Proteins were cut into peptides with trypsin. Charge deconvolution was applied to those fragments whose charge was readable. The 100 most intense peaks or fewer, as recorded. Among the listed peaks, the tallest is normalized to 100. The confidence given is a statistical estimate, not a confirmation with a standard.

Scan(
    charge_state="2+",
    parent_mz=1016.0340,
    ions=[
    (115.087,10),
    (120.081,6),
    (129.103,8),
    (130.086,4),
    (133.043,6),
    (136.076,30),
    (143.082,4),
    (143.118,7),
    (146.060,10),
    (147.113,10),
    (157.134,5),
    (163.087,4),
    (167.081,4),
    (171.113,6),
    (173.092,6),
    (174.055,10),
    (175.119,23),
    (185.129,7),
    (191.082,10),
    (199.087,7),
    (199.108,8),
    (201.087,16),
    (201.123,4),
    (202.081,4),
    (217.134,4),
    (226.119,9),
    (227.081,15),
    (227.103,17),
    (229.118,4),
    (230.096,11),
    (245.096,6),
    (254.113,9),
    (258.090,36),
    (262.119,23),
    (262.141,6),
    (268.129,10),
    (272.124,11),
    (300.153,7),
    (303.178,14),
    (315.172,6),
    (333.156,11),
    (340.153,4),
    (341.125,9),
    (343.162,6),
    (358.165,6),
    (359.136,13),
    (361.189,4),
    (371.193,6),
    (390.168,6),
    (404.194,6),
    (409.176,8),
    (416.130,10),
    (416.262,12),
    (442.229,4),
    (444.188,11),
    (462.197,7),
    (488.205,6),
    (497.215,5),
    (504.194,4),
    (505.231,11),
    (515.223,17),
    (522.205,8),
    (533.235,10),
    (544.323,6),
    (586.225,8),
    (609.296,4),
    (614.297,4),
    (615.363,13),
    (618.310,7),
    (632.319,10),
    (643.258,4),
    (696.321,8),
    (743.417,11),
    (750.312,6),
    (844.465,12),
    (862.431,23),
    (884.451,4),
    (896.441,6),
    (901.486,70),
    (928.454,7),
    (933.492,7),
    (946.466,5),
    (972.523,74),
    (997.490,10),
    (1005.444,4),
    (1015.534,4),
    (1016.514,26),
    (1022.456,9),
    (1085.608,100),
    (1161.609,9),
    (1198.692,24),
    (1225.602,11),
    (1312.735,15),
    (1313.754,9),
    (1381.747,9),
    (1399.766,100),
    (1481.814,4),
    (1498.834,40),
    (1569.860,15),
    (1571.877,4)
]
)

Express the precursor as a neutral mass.
It comes to 2030.053 Da, via (m/z − 1.00728) × 2.

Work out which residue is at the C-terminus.
R = arginine.

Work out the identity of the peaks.
175.119 = y1 | 303.178 = y2 | 416.262 = y3 | 544.323 = y4 | 615.363 = y5 | 743.417 = y6 | 844.465 = y7 | 901.486 = y8 | 972.523 = y9 | 1085.608 = y10 | 1198.692 = y11 | 1312.735 = y12 | 1399.766 = y13 | 1498.834 = y14 | 1569.860 = y15 | 201.087 = b2 | 272.124 = b3 | 462.197 = b4 | 533.235 = b5 | 946.466 = b9 | 884.451 = y8-NH3 | 1381.747 = y13-H2O | 1481.814 = y14-NH3 | 254.113 = b3-H2O | 444.188 = b4-H2O | 515.223 = b5-H2O | 614.297 = b6-H2O | 928.454 = b9-H2O | 173.092 = a2 | 115.087 = internal-AA-CO | 143.082 = internal-AA | 143.118 = internal-AV-CO | 157.134 = internal-LA-CO | 171.113 = internal-AV | 185.129 = internal-LA | 202.081 = internal-SN | 262.119 = internal-AW(kyn) | 333.156 = internal-AAW(kyn) | 361.189 = internal-W(kyn)AV | 404.194 = internal-AAW(kyn)A

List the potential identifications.
EAAW(kyn)AVSNILAGTQAQIQR [90%]

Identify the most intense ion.
m/z 1085.608 represents y10, namely the last 10 residues (LAGTQAQIQR), charge 1+.

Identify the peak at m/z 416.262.
That peak, m/z 416.262, is y3: the last 3 residues (IQR), charge 1+.

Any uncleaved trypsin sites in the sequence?
No missed sites.

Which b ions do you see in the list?
b2, b3, b4, b5 and b9.